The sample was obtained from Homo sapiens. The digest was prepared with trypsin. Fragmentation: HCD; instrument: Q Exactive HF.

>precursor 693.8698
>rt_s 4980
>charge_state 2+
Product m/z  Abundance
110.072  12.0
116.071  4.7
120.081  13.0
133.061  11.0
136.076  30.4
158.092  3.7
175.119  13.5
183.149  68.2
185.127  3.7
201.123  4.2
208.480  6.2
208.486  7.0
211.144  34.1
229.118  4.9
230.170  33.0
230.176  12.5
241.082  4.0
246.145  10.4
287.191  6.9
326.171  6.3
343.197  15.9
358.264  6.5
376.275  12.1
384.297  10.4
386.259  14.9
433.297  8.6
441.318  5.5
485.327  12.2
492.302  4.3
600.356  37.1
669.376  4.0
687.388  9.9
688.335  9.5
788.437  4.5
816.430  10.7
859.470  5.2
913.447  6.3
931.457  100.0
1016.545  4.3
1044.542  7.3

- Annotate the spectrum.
  133.06 = y_1 | 246.15 = y_2 | 343.20 = y_3 | 287.19 = b_1 | 386.26 = b_2 | 485.33 = b_3 | 600.36 = b_4 | 687.39 = b_5 | 816.43 = b_6 | 931.46 = b_7 | 1044.54 = b_8 | 229.12 = y_2-NH3 | 326.17 = y_3-NH3 | 669.38 = b_5-H2O | 913.45 = b_7-H2O | 358.26 = a_2 | 788.44 = a_6 | 1016.55 = a_8 | 183.15 = internal LP-CO | 211.14 = internal LP | 230.17 = whole tag

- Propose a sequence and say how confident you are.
  (+229.16)-GVVDSEDLPLN [probable, 85%]; (+229.16)-GVVDSEDIPLN [unlikely, 15%]
Mass alone cannot separate the I and L versions.

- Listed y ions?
  y1, y2 and y3.

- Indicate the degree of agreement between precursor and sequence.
  That is an error of +0.7 ppm, since the calculated m/z is 693.8693.

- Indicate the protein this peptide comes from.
  Putative heat shock protein HSP 90-alpha A4 (HSP90AA4P, Q58FG1), residues 191 to 201 (shared; other genes: 4).